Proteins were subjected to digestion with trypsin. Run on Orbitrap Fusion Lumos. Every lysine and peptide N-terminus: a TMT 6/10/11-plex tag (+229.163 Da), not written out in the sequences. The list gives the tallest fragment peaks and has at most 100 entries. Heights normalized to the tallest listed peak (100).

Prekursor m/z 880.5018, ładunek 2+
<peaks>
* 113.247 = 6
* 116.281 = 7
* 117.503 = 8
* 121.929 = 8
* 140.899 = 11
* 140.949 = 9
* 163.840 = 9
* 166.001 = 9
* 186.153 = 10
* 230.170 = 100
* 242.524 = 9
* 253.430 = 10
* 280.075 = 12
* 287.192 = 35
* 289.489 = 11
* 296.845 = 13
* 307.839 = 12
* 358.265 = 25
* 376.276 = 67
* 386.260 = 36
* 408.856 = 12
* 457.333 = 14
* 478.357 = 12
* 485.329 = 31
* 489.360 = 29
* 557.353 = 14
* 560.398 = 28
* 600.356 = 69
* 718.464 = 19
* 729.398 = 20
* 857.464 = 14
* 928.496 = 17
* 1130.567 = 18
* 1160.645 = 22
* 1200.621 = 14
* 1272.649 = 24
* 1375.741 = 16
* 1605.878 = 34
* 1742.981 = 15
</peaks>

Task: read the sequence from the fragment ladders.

The precursor is at m/z 880.5018, its charge is 2+, and its neutral mass is 1758.989 Da.

y ladder as read from the C-terminus, with water plus a proton (19.018) as the base:
y1 376.276: +357.258 = K(+229.16)
y2 489.360: +113.084 = L/I
y3 560.398: +71.038 = A
y5 718.464: +158.066 = a mass that would fit A + S, or G + T
y? 1160.645: +442.181 = a gap, not read here
Last y ion to whole peptide (MH+): 599.35 = a gap, not read here

Reading from the N-terminal end, the b series starts at a proton (1.007):
b1 287.192: +286.185 = G with the terminal +229.16
b2 386.260: +99.068 = V
b3 485.329: +99.069 = V
b4 600.356: +115.027 = D
b5 729.398: +129.042 = E
b6 857.464: +128.066 = Q
b7 928.496: +71.032 = A

From b 928.496, y 718.464 and the neutral mass: 114.04 = N

Combined: GVVDEQAN{158.066}ALK. These steps give only the mass of each gap. Leu and Ile weigh the same, so both are written L.

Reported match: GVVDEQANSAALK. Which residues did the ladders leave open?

158.066: SA, 158.069 by calculation
Whole peptide: calculated 1758.988 Da, measured 1758.989.

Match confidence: 99%
Fragment matches:
376.276 → y1
489.360 → y2
560.398 → y3
718.464 → y5
1160.645 → y9
287.192 → b1
386.260 → b2
485.329 → b3
600.356 → b4
729.398 → b5
857.464 → b6
928.496 → b7
358.265 → a2
457.333 → a3
230.170 → tag ion